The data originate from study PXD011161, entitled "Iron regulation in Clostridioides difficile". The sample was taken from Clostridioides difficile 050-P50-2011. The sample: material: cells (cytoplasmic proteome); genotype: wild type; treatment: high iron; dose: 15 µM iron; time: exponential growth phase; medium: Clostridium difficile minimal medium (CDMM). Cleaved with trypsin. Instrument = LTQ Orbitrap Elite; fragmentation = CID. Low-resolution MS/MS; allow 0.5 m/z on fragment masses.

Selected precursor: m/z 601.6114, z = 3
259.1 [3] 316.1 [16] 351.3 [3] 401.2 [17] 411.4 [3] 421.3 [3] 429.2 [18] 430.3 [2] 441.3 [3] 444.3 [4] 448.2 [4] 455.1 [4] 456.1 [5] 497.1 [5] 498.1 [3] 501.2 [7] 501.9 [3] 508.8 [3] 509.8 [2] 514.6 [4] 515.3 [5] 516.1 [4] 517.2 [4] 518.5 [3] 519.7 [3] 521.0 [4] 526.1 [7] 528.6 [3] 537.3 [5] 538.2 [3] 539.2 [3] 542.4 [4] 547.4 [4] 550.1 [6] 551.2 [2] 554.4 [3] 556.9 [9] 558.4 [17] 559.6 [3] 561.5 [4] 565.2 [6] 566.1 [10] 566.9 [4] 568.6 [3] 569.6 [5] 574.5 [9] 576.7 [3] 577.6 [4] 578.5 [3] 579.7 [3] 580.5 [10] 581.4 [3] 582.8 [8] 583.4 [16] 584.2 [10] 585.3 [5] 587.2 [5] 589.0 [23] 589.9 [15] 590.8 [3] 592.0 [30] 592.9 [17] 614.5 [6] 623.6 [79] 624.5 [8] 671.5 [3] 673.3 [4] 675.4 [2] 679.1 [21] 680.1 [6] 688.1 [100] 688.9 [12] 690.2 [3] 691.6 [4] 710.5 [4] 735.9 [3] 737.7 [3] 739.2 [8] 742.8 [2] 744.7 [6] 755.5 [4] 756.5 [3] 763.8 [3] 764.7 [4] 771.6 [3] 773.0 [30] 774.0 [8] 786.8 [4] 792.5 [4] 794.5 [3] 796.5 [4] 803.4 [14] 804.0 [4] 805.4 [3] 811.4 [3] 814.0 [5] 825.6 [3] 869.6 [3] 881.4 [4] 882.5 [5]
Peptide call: [-17.0265]-QM[+15.9949]GLEDENGEIKDLGR
Estimated probability: 0.99
Could also be: nothing close
PTMs: cyclisation to pyroglutamate on the N-terminus and oxidation on M2
Molecular formula: C73H119N21O30S
Calculated mass: 1801.8152 Da
Share of listed intensity explained: 39%
From protein: Permease (purP, A0AB74R5Q5)
Species: Clostridioides difficile
Measured neutral mass: 1801.812 Da
Assignments: 259.1 b2, 316.1 b3, 401.2 a4, 429.2 b4, 430.3 b4 isotope, 556.9 y10-H2O 2+, 558.4 b5, 566.1 y10 2+, 623.6 y11 2+, 673.3 b6, 688.1 y12 2+, 773.0 y14 2+